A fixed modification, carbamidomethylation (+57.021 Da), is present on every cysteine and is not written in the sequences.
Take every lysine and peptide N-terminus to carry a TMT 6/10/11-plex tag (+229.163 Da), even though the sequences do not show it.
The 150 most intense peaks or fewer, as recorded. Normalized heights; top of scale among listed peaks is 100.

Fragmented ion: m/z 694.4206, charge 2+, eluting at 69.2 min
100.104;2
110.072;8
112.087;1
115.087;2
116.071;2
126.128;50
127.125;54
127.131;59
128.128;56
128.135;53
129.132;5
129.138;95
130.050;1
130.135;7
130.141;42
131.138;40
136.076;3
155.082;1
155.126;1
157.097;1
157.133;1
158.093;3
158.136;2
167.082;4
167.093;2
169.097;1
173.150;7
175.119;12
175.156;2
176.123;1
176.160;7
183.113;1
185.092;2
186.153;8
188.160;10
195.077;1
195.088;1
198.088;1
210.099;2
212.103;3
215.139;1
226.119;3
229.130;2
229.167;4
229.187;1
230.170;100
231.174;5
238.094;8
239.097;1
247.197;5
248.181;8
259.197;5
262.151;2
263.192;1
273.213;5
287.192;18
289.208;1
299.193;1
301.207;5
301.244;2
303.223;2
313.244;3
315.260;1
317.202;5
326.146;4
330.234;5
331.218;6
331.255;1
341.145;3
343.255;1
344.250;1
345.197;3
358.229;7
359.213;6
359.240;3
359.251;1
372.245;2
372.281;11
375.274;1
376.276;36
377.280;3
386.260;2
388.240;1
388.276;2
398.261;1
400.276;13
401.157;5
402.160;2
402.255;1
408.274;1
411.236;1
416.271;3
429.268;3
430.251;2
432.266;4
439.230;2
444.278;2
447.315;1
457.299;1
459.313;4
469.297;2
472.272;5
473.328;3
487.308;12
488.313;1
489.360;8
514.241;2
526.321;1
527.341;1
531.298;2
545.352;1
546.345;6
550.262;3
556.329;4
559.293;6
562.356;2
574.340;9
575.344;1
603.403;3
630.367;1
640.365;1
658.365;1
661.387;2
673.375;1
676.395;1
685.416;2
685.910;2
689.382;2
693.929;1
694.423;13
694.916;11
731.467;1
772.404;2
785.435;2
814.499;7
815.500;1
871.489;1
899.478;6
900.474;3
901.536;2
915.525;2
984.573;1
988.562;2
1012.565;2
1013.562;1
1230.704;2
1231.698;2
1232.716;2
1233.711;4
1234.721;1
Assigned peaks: 376.276 (y1 +K), 489.360 (y2 +I), 603.403 (y3 +N), 814.499 (y5 +PN), 901.536 (y6 +S), 988.562 (y7 +S), 287.192 (b1 +G), 400.276 (b2 +L), 487.308 (b3 +S), 574.340 (b4 +S), 785.435 (b6 +PN), 899.478 (b7 +N), 1012.565 (b8 +I), 359.251 (y1-17), 469.297 (b3-18), 556.329 (b4-18), 259.197 (a1), 372.281 (a2), 459.313 (a3), 546.345 (a4), 871.489 (a7), 984.573 (a8), 685.416 (p-18^2), 694.423 (p^2), 326.146 (internal PNN), 439.230 (internal PNNI), 230.170 (intact tag), 126.128 (reporter ion), 127.125 (reporter ion), 127.131 (reporter ion), 128.128 (reporter ion), 128.135 (reporter ion), 129.132 (reporter ion), 129.138 (reporter ion), 130.135 (reporter ion), 130.141 (reporter ion), 131.138 (reporter ion), 231.174 (intact tag iso1), 377.280 (y1 iso1), 488.313 (b3 iso1), 575.344 (b4 iso1), 815.500 (y5 iso1), 900.474 (b7 iso1), 1013.562 (b8 iso1)
ID: GLSSPNNIK [0.99]
Molecular formula: C55[13C]8H108N14[15N]2O18; Calculated monoisotopic mass: 1386.8237 Da; Precursor error: +2.2 ppm; Protein's organism: Emiliania huxleyi; Measured neutral mass: 1386.827 Da; Specificity: one end was not made by the enzyme; Order not fixed by the main ion series: P5-N6

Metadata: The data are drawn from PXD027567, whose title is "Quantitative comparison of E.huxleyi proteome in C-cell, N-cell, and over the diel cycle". In terms of species, the sample is from Emiliania huxleyi. Protein digestion was performed with trypsin. These are HCD spectra acquired on Q Exactive HF.